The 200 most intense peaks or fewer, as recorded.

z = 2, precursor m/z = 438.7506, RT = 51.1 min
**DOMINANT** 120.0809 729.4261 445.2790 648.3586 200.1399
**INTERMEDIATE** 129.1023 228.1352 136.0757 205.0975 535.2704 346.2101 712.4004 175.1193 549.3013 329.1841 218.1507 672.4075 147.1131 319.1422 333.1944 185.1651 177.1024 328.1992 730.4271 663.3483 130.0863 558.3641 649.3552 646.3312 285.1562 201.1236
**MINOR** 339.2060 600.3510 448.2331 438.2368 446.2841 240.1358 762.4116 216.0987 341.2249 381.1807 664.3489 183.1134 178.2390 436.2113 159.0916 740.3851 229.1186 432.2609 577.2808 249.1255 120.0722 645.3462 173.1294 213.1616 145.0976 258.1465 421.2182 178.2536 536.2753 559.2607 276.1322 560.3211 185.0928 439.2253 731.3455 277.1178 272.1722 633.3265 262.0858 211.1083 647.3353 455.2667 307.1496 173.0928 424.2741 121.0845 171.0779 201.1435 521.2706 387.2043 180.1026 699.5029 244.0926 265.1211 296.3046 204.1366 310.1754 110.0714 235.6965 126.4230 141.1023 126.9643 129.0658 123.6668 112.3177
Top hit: FGNIVQAK (firm, 99%)
Modifications: none | Elemental formula: C40H65N11O11 | Calculated mass: 875.4865 Da | Error: +0.2 ppm | Matched intensity: 53% | Cleavages seen: 7 of 7 | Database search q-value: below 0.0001 | Observed mass: 875.487 Da | Order not fixed by the main ion series: none
What each peak is: {"120.0809": "F immonium", "121.0845": "F immonium 13C", "129.1023": "y1-18", "130.0863": "y1-17", "147.1131": "y1", "177.1024": "a2", "185.1651": "int IV-28", "200.1399": "y2-18", "201.1236": "y2-17", "201.1435": "y2-18 13C", "205.0975": "b2", "213.1616": "int IV", "218.1507": "y2", "228.1352": "int NI", "285.1562": "int GNI", "319.1422": "b3", "328.1992": "y3-18", "329.1841": "y3-17", "346.2101": "y3", "445.2790": "y4", "446.2841": "y4 13C", "455.2667": "int NIVQ", "558.3641": "y5", "672.4075": "y6", "712.4004": "y7-17", "729.4261": "y7", "730.4271": "y7 13C"}

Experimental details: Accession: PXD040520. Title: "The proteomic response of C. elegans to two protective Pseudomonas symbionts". Source species: Caenorhabditis elegans. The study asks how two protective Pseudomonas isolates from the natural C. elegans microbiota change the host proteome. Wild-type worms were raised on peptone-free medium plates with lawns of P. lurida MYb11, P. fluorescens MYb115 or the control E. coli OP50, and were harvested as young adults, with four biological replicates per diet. Sample details: material: whole body; genotype: wild type; treatment: Escherichia coli OP50 (control); time: 12 h post L4 (young adult); medium: peptone-free medium plates. Protease for the digest: trypsin. Run on Orbitrap Fusion Lumos, fragmented with HCD.